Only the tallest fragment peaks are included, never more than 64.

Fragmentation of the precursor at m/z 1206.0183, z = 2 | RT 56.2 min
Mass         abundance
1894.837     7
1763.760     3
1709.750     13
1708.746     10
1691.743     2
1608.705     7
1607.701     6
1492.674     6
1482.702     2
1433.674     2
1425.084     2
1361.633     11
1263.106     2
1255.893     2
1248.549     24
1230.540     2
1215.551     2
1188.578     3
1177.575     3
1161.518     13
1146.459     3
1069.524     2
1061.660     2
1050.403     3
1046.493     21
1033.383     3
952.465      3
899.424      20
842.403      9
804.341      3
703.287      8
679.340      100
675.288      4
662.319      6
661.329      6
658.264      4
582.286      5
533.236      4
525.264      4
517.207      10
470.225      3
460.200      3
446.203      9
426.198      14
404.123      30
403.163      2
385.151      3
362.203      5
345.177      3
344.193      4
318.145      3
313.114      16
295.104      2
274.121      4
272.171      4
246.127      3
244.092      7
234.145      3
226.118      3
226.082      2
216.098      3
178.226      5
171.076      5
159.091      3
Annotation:
m/z 234.145: y2 +SK
m/z 362.203: y3 +Q
m/z 525.264: y4 +Y
m/z 582.286: y5 +G
m/z 679.340: y6 +P
m/z 842.403: y7 +Y
m/z 899.424: y8 +G
m/z 1046.493: y9 +F
m/z 1161.518: y10 +N(+0.98)
m/z 1248.549: y11 +S
m/z 1361.633: y12 +L
m/z 1492.674: y13 +M
m/z 1607.701: y14 +D
m/z 1708.746: y15 +T
m/z 1894.837: y16 +W
m/z 244.092: b2 +NE
m/z 404.123: b3 +C(+57.02)
m/z 517.207: b4 +L
m/z 703.287: b5 +W
m/z 804.341: b6 +T
m/z 1050.403: b8 +DM
m/z 344.193: y3-H2O
m/z 345.177: y3-NH3
m/z 661.329: y6-H2O
m/z 662.319: y6-NH3
m/z 1230.540: y11-H2O
m/z 226.082: b2-H2O
m/z 1033.383: b8-NH3
m/z 1146.459: b9-NH3
m/z 216.098: a2
m/z 675.288: a5
m/z 246.127: int. C(+57.02)L-CO
m/z 274.121: int. C(+57.02)L
m/z 318.145: int. GYP
m/z 385.151: int. EC(+57.02)L-H2O
m/z 403.163: int. EC(+57.02)L
m/z 446.203: int. PGYQ
m/z 460.200: int. C(+57.02)LW
m/z 533.236: int. PGYQS
m/z 159.091: imm W
m/z 1608.705: y14 isotope
m/z 1709.750: y15 isotope
Peptide: NEC(+57.02)LWTDMLSN(+0.98)FGYPGYQSK (confidence 0.99)
Modifications: carbamidomethylation on C3 and deamidation on N11; Elemental formula: C107H151N25O35S2; Matched intensity: 82%; Backbone bonds with an ion: 17 of 19; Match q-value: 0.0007; Observed mass: 2410.022 Da; Order not fixed by the main ion series: N1-E2, S19-K20

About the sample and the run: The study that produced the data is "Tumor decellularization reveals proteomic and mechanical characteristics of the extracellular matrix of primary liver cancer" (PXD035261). Species: Homo sapiens. The study characterizes the extracellular matrix of primary liver cancers (hepatocellular carcinoma and cholangiocarcinoma) by decellularizing tumor and adjacent liver tissue and profiling the matrix proteome, alongside mechanical testing. Tumor and adjacent non-tumor matrix scaffolds from patients were analyzed by label-free proteomics, some with repeat injections. Cleaved with trypsin. The instrument in this experiment was Orbitrap Fusion Lumos; ions were fragmented by HCD.